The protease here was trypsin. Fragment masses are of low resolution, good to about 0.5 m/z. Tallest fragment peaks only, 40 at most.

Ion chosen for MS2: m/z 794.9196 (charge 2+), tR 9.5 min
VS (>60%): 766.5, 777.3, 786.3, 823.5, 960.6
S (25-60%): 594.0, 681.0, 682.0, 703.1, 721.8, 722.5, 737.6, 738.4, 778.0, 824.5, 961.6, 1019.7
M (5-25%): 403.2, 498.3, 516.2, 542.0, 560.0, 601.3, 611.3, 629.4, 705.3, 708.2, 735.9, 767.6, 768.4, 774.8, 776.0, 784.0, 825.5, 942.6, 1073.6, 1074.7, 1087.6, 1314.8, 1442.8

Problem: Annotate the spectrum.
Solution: y7 (823.5); y8 +H (960.6); y9 +I (1073.6); y10²⁺ +L (594.0); y13²⁺ +TAD (737.6); b4 (403.2); b5 +L (516.2); b6 +I (629.4); b7 +H (766.5); b10 +PSH (1087.6); b13 +LIE (1442.8); y8-H2O (942.6); b5-H2O (498.3); b6-H2O (611.3); a6 (601.3); precursor-H2O²⁺ (786.3); b7 iso1 (767.6); y7 iso1 (824.5); y8 iso1 (961.6); y9 iso1 (1074.7)

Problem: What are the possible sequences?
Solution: DTADLIHPSHLIEK [firm]

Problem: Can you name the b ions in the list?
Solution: b4, b5, b6, b7, b10 and b13.

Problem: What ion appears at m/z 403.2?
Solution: Ion: b4. m/z: 403.2. Corresponds to the first 4 residues (DTAD), charge 1+.

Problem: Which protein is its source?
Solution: HAUS augmin-like complex subunit 2 (Haus2, Q9CQS9), residues 75 to 88.

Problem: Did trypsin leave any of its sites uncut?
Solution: Missed cleavages: none.